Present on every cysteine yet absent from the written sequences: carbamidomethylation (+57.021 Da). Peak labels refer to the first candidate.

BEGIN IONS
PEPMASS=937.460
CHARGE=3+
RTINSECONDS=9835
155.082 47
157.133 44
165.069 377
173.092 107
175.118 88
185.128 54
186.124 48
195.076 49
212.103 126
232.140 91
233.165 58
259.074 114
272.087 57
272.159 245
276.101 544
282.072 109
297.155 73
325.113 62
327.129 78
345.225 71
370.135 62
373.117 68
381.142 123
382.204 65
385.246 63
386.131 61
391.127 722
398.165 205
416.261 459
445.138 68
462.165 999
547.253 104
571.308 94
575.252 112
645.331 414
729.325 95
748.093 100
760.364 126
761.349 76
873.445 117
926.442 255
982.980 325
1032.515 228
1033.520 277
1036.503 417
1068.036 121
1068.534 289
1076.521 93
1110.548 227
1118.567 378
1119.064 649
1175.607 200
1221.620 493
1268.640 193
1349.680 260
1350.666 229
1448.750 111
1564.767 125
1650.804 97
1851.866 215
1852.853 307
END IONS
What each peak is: 175.118 (y1+ +R), 232.140 (y2+ +G), 345.225 (y3+ +L), 416.261 (y4+ +A), 645.331 (y6+ +ND), 760.364 (y7+ +D), 873.445 (y8+ +L), 1036.503 (y9+ +Y), 1221.620 (y11+ +GK), 1349.680 (y12+ +Q), 1448.750 (y13+ +V), 1650.804 (y15+ +SD), 1851.866 (y17+ +NS), 926.442 (y17++), 982.980 (y18++ +I), 1032.515 (y19++ +V), 1068.036 (y20++ +A), 1118.567 (y21++ +T), 276.101 (b2+ +M(+15.99)Q), 391.127 (b3+ +D), 462.165 (b4+ +A), 575.252 (b5+ +I), 212.103 (b2-CH4SO+), 259.074 (b2-NH3+), 327.129 (b3-CH4SO+), 373.117 (b3-H2O+), 398.165 (b4-CH4SO+), 445.138 (b4-NH3+), 729.325 (b7-H2O+), 547.253 (a5+), 155.082 (internal TA-H2O), 157.133 (internal AI-CO), 173.092 (internal TA), 185.128 (internal AI), 186.124 (internal GK), 272.159 (internal TAV), 385.246 (internal ITAV), 1068.534 (y20++ isotope), 1119.064 (y21++ isotope)
Possible sequences:
- M(+15.99)QDAITAVINSSDVQGKYLDNDALGR - 99%
PTMs: oxidation on M1 | Intensity explained: 75% | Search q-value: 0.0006 | Precursor neutral mass: 2809.358 Da | Stretches of unproven order: M1-Q2, N10-S11, S12-D13, G16-K17, N21-D22

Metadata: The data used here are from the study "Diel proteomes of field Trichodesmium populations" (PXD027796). The sample: organism: Trichodesmium; material: colonies of mixed morphology; setting: open ocean surface, subtropical Atlantic; extract: SDS protein extract, tryptic digest. Protein cleavage by trypsin. Source instrument: Q Exactive HF.